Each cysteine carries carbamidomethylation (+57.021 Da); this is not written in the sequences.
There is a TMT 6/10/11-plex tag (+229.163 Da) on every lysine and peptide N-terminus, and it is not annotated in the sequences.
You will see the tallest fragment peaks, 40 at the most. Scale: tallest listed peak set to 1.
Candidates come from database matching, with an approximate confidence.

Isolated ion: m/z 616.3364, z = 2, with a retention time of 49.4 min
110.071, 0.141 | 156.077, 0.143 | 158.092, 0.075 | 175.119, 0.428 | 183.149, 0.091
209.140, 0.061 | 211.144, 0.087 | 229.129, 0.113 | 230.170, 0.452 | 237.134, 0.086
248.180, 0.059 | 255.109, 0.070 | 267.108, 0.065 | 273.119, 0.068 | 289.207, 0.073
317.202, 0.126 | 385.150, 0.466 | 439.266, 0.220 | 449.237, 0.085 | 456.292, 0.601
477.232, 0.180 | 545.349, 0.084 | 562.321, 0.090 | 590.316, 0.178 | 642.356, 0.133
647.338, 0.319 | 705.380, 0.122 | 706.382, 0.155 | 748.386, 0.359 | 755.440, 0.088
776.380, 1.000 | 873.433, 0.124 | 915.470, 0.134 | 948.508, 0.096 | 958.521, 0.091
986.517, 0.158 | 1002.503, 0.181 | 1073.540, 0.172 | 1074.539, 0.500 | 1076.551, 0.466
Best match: SCLGEPLAR
Confidence in the match: 99%
Other contenders: none in contention
PTMs: only the fixed ones
Calculated monoisotopic mass: 1230.6593 Da
Precursor mass error: -0.9 ppm
Backbone bonds with an ion: 8 of 8
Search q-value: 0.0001
Precursor neutral mass: 1230.658 Da
Order not shown by the fragments: none
Peak labels: 175.119 y1 | 456.292 y4 | 642.356 y6 | 755.440 y7 | 915.470 y8 | 317.202 b1 | 477.232 b2 | 590.316 b3 | 647.338 b4 | 776.380 b5 | 873.433 b6 | 986.517 b7 | 158.092 y1-NH3 | 229.129 y2-NH3 | 439.266 y4-NH3 | 289.207 a1 | 449.237 a2 | 562.321 a3 | 748.386 a5 | 958.521 a7 | 183.149 internal-PL-CO | 211.144 internal-PL | 230.170 whole tag

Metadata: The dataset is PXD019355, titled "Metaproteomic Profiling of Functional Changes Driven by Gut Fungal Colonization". Organism of origin: Mus musculus. Sample conditions: material: jejunal tissue. Peptides were produced with trypsin as the protease. The mass spectrometer used was Orbitrap Fusion Lumos, with HCD as the fragmentation method.